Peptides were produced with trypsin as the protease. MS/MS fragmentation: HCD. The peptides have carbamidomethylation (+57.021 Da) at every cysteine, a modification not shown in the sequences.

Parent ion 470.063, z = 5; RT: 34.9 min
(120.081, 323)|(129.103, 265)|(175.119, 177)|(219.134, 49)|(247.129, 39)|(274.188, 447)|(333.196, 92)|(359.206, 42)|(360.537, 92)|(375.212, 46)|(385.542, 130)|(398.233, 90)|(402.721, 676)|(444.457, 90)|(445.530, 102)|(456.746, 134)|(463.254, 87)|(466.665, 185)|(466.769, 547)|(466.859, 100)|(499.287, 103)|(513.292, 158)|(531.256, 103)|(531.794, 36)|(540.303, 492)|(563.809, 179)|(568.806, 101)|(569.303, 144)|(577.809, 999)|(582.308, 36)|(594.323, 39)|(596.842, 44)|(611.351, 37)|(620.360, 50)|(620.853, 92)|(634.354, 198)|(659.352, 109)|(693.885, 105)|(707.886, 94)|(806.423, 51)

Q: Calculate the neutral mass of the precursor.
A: In daltons, 2345.279, from (m/z − 1.00728) × 5.

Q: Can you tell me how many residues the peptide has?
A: Its length is 19 residues.

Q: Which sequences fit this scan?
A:
#1 ERIGHRYIEIFKSSRAEVR, 99%

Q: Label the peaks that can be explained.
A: 120.081 [F immonium]; 175.119 [y1]; 274.188 [y2]; 359.206 [y6++]; 360.537 [y9+++]; 375.212 [b6++]; 385.542 [b9+++]; 398.233 [y10+++]; 402.721 [y7++]; 456.746 [b7++]; 466.769 [y8++]; 513.292 [b8++]; 531.794 [y9-NH3++]; 540.303 [y9++]; 568.806 [b9-H2O++]; 569.303 [b9-NH3++]; 577.809 [b9++]; 596.842 [y10++]; 634.354 [b10++]; 707.886 [b11++]

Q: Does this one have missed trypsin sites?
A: Total missed: 4 (after R2, R6, K12 and R15).

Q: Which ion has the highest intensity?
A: At m/z 577.809 the ion is b9++, which denotes the first 9 residues (ERIGHRYIE), charge 2+.

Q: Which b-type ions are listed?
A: b6, b7, b8, b9, b10 and b11.